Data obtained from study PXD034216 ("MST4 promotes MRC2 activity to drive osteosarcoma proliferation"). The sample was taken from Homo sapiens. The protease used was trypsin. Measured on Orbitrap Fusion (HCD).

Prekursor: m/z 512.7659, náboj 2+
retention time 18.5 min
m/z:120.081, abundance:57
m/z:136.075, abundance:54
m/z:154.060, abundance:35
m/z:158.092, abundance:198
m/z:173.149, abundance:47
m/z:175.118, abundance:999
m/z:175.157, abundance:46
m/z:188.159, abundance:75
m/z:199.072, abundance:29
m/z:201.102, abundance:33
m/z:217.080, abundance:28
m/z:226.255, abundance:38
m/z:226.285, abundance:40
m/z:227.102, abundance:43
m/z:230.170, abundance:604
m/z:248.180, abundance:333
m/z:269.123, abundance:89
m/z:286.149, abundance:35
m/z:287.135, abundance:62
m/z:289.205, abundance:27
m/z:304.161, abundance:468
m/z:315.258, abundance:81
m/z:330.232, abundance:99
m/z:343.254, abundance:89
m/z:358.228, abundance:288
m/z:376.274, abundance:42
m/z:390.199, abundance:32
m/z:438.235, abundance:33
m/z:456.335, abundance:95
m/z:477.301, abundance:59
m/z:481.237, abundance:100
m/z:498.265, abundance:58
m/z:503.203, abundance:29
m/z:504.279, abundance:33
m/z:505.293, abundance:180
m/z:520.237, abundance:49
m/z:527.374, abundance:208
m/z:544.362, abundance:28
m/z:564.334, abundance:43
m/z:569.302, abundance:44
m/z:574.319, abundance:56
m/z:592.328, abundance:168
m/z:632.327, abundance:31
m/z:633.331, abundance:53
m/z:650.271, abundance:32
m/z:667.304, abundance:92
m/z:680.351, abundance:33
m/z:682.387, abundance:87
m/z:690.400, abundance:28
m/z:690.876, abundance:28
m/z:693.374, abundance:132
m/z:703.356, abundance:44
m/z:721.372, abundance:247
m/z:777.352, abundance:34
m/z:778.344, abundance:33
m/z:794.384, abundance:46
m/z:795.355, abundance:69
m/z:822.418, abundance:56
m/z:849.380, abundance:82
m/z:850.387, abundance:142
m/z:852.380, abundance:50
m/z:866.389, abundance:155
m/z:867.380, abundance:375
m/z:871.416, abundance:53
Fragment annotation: 175.118 y_1+ +R | 304.161 y_2+ +E | 520.237 y_4+ +ES | 667.304 y_5+ +F | 358.228 b_2+ +[TMT6plex]-AG | 505.293 b_3+ +F | 721.372 b_5+ +ES | 158.092 y_1-NH3+ | 286.149 y_2-H2O+ | 287.135 y_2-NH3+ | 503.203 y_4-NH3+ | 650.271 y_5-NH3+ | 703.356 b_5-H2O+ | 330.232 a_2+ | 477.301 a_3+ | 693.374 a_5+ | 199.072 internal ES-H2O | 217.080 internal ES | 120.081 F immonium | 230.170 tag ion
Top hit: [TMT6plex]-AGFESER, toss-up / [TMT6plex]-AGFSEER, long shot
The order of two neighbouring residues is in doubt.
Neutral mass: 1023.517 Da